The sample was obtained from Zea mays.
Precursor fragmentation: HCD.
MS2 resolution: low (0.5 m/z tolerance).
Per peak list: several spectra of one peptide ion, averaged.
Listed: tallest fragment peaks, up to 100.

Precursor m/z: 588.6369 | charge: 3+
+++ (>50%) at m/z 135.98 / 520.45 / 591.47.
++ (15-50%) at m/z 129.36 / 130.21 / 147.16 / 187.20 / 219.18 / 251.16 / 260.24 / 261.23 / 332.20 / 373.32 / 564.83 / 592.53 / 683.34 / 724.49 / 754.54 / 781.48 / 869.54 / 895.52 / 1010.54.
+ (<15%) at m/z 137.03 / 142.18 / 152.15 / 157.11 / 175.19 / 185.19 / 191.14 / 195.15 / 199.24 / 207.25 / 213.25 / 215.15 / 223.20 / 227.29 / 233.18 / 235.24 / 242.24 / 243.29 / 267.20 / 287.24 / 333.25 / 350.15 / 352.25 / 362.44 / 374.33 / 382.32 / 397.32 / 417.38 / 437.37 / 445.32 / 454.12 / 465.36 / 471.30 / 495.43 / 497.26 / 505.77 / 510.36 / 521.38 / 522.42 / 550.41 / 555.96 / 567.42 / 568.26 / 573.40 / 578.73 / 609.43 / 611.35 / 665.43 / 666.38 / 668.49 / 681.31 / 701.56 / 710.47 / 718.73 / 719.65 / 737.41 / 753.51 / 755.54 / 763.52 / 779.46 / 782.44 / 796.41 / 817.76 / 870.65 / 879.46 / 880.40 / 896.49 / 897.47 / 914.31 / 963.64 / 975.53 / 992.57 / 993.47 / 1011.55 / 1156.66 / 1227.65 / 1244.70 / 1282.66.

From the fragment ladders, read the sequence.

The precursor's neutral mass is 1762.889 Da, given m/z 588.6369 and charge 3+.

y ions read from the C-terminal end; the starting point is water plus a proton (19.018):
y1 147.16: +128.14 = K/Q
y2 260.24: +113.08 = L/I
y3 373.32: +113.08 = L/I
y4 520.45: +147.13 = F
y5 591.47: +71.02 = A
y6 754.54: +163.07 = Y
y7 869.54: +115.00 = D
End of the y ladder to MH+: 894.36 = an unassigned stretch

Start at 1.007 (a proton) and follow the b series from the N-terminus:
b2 215.15: +214.14 = possibly D + V, or L/I + T
b4 465.36: +250.21 = possibly C + F, or C + M(+15.99), or H + L/I, or S + Y
b5 522.42: +57.06 = G
b6 609.43: +87.01 = S
b7 724.49: +115.06 = D
b8 781.48: +56.99 = G
b9 895.52: +114.04 = N
b10 1010.54: +115.02 = D
b 1244.70: +234.16 = an unassigned stretch

Combined: {214.14}{250.21}GSDGNDYAFLL(K/Q). These steps give only the mass of each gap. Leu and Ile weigh the same, so both are written L.

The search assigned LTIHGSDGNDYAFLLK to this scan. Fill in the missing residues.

LT accounts for the 214.14 gap (calc. 214.132).
IH accounts for the 250.21 gap (calc. 250.143).
Its calculated mass is 1762.889 Da, and the precursor gives 1762.889.

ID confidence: 0.99
Matched peaks: 135.98 imm. Y | 147.16 y1 | 187.20 a2 | 215.15 b2 | 233.18 b4^2+ | 242.24 y2-18 | 260.24 y2 | 373.32 y3 | 374.33 y3 isotope | 382.32 b8-18^2+ | 437.37 a4 | 465.36 b4 | 505.77 b10^2+ | 520.45 y4 | 521.38 y4 isotope | 522.42 b5 | 591.47 y5 | 592.53 y5 isotope | 609.43 b6 | 724.49 b7 | 754.54 y6 | 755.54 y6 isotope | 763.52 b8-18 | 781.48 b8 | 782.44 b8 isotope | 869.54 y7 | 870.65 y7 isotope | 895.52 b9 | 896.49 b9 isotope | 992.57 b10-18 | 993.47 b10-17 | 1010.54 b10 | 1011.55 b10 isotope | 1227.65 b12-17 | 1244.70 b12 | 1282.66 y12-17